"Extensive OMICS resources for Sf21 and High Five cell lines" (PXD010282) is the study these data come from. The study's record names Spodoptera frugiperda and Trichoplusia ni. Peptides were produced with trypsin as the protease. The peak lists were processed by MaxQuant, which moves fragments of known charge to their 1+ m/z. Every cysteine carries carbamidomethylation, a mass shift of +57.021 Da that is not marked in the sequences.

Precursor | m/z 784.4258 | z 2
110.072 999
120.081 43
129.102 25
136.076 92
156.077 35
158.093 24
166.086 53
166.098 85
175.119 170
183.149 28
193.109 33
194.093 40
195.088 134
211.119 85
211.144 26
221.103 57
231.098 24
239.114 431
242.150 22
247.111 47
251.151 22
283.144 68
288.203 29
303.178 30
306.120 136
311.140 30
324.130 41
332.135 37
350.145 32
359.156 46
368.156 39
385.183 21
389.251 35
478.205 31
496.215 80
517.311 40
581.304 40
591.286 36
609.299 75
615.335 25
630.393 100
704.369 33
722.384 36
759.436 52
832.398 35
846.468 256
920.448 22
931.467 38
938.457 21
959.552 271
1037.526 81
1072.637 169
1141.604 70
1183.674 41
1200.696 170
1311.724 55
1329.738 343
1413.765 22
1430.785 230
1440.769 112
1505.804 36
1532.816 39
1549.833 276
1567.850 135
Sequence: HTEQLLSEIQTLR
Match confidence: 99%
PTMs: none; Chemical formula: C67H114N20O23; Calculated mass: 1566.8366 Da; Mass error: +0.3 ppm; Stretches of unproven order: none
Labelled peaks:
175.119	y1+
288.203	y2+
389.251	y3+
517.311	y4+
630.393	y5+
759.436	y6+
846.468	y7+
959.552	y8+
1072.637	y9+
1200.696	y10+
1329.738	y11+
1430.785	y12+
239.114	b2+
368.156	b3+
496.215	b4+
609.299	b5+
722.384	b6+
938.457	b8+
158.093	y1-NH3+
1183.674	y10-NH3+
1311.724	y11-H2O+
1413.765	y12-NH3+
221.103	b2-H2O+
350.145	b3-H2O+
478.205	b4-H2O+
591.286	b5-H2O+
704.369	b6-H2O+
920.448	b8-H2O+
581.304	b10-H2O++
211.119	a2+
1567.850	p+
231.098	int(TE)
242.150	int(QL)
359.156	int(TEQ)
110.072	immonium H